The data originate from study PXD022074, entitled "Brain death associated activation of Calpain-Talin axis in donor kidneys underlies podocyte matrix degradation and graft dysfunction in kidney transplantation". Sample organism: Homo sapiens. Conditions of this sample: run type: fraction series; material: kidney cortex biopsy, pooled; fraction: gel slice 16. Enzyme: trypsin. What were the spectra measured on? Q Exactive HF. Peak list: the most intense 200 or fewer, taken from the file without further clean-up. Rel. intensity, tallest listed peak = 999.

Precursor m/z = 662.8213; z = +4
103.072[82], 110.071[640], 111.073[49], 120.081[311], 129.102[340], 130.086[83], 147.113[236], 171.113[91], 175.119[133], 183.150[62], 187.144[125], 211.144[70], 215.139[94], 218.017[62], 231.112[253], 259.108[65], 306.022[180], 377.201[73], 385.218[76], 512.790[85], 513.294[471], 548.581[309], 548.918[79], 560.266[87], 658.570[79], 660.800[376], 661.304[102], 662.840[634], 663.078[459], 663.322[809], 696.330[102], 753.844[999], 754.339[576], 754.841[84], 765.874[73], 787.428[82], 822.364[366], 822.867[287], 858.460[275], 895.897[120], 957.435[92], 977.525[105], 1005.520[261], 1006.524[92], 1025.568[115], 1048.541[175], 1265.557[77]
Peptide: RLDLTTSAFHWSDRAEAQGEAMR (highly likely, 90%)
Modifications: none; Precursor error: -0.0 ppm; Share of listed intensity explained: 54%; Backbone bonds with an ion: 9 of 22; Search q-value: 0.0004; Protein: Protein FAM98C (FAM98C, Q17RN3); Precursor neutral mass: 2647.256 Da; Residues the ladder does not order: R1-D3, L4-S7, S12-D13, R14-E20, A21-M22
Peak labels:
175.119  y1 +R
377.201  y3 +AM
660.800  y12++
753.844  y13++ +W
822.364  y14++ +H
548.581  y14+++
895.897  y15++ +F
385.218  b3 +RLD
787.428  b7
858.460  b8 +A
1005.520  b9 +F
765.874  b13++
658.570  prec-NH3++++
187.144  internal LT-CO
215.139  internal LT
110.071  imm H
120.081  imm F
111.073  imm H 13C
548.918  y14+++ 13C
661.304  y12++ 13C
754.339  y13++ 13C
754.841  y13++ 13C2
822.867  y14++ 13C
1006.524  b9 13C